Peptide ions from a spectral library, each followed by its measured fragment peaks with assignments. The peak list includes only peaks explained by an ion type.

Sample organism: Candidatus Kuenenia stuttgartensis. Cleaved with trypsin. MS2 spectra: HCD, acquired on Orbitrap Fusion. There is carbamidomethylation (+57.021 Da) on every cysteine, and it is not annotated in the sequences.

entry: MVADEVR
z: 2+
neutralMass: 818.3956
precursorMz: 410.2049
peaks:
  175.120: 43  # y1
  203.122: 76  # a2
  274.189: 33  # y2
  403.232: 27  # y3
  589.297: 100  # y5
  688.365: 35  # y6
Match probability: 98%

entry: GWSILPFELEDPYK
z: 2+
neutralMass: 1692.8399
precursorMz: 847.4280
peaks:
  136.076: 6  # Y immonium
  159.093: 8  # W immonium
  173.129: 6  # internal SI-CO
  201.124: 7  # internal SI
  216.114: 10  # a2
  217.135: 5  # internal PF-CO
  244.109: 23  # b2
  245.130: 4  # internal PF
  313.131: 34  # b3-H2O
  331.142: 23  # b3
  374.173: 10  # internal PFE
  407.231: 26  # y3
  416.231: 6  # a4
  426.216: 32  # b4-H2O
  444.226: 10  # b4
  487.258: 6  # internal LPFE
  522.258: 13  # y4
  539.301: 3  # b5-H2O
  569.280: 8  # y9 2+
  616.300: 5  # internal PFELE
  651.302: 6  # y5
  731.328: 26  # internal PFELED
  764.386: 8  # y6
  893.430: 8  # y7
  1040.499: 6  # y8
  1137.552: 100  # y9
  1250.636: 21  # y10
  1363.720: 4  # y11
  1364.722: 4  # y11 isotope
  1450.755: 7  # y12
  1451.754: 7  # y12 isotope
Match probability: 99%

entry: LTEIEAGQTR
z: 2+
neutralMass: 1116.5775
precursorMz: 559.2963
peaks:
  175.120: 5  # y1
  187.145: 27  # a2
  197.130: 42  # b2-H2O
  203.104: 5  # internal TE-CO
  213.088: 4  # internal TE-H2O
  215.140: 29  # b2
  225.125: 4  # internal EI-H2O
  231.099: 13  # internal TE
  243.135: 6  # internal EI
  259.141: 2  # y2-NH3
  276.168: 5  # y2
  326.173: 36  # b3-H2O
  344.183: 18  # b3
  404.227: 3  # y3
  429.273: 4  # a4
  444.222: 2  # y4-NH3
  457.268: 2  # b4
  461.249: 34  # y4
  473.226: 3  # internal TEIE
  515.260: 2  # y5-NH3
  532.287: 63  # y5
  550.293: 2  # precursor-H2O 2+
  643.319: 8  # y6-H2O
  661.330: 100  # y6
  774.415: 66  # y7
  885.448: 10  # y8-H2O
  903.458: 73  # y8
  986.496: 3  # y9-H2O
  1004.506: 23  # y9
Match probability: 99%